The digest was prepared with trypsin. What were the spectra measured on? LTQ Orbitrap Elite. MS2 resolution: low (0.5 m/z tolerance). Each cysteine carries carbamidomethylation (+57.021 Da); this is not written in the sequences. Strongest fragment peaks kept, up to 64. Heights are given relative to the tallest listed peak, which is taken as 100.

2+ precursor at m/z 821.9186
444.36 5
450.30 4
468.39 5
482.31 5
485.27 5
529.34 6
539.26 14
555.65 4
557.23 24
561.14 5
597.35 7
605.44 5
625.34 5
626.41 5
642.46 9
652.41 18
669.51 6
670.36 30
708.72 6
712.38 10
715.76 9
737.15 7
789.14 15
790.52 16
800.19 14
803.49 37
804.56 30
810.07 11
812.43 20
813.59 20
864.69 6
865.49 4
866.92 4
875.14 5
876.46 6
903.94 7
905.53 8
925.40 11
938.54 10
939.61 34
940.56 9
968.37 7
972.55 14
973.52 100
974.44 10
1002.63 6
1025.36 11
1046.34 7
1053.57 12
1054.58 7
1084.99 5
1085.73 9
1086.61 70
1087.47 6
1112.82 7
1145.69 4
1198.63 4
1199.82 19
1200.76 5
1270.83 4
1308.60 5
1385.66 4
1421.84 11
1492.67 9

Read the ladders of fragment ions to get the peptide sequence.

Precursor m/z 821.9186, charge 2+, neutral mass 1641.823 Da.

The y ladder begins at 19.018 (water plus a proton) and is read from the C-terminus:
y 482.31: +463.29 = unidentified residues
y 597.35: +115.04 = D
y 712.38: +115.03 = D
y 973.52: +261.14 = maybe C(+57.02) + T, or F + N, or M(+15.99) + N; order not shown
y 1086.61: +113.09 = L/I
y 1199.82: +113.21 = L/I
y 1270.83: +71.01 = A
y 1385.66: +114.83 = D
Step from the last y ion to MH+: 257.17 = maybe A + W, or C(+57.02) + P, or E + K/Q, or R + T; order not shown

The b ladder begins at 1.007 (a proton) and is read from the N-terminus:
b 444.36: +443.35 = unidentified residues
b 557.23: +112.87 = L/I
b 670.36: +113.13 = L/I
b 1308.60: +638.24 = unidentified residues
b 1421.84: +113.24 = L/I
b 1492.67: +70.83 = A
From the last b ion up to MH+ less water: 132.15 = unidentified residues

Across the two ladders, b 1308.60 to the complement of y 482.31: 147.07 = F

Partial sequence: {257.17}DALL{261.14}DDFLA{132.15}. I and L are not distinguished.

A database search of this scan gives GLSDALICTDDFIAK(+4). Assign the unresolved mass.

257.17 Da is GLS, whose residues add up to 257.138.
261.14 Da is C(cam)T, whose residues add up to 261.078.
132.15 Da is K(+4), whose residues add up to 132.120.
Its calculated mass is 1641.822 Da, and the precursor gives 1641.823.

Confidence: high, 99%
Peak identities:
482.31: y4+
597.35: y5+
712.38: y6+
973.52: y8+
1086.61: y9+
1199.82: y10+
1270.83: y11+
1385.66: y12+
737.15: y13++
444.36: b5+
557.23: b6+
670.36: b7+
1308.60: b12+
1421.84: b13+
1492.67: b14+
539.26: b6-H2O+
652.41: b7-H2O+
812.43: b8-H2O+
529.34: a6+
642.46: a7+
974.44: y8+ isotope
1087.47: y9+ isotope
1200.76: y10+ isotope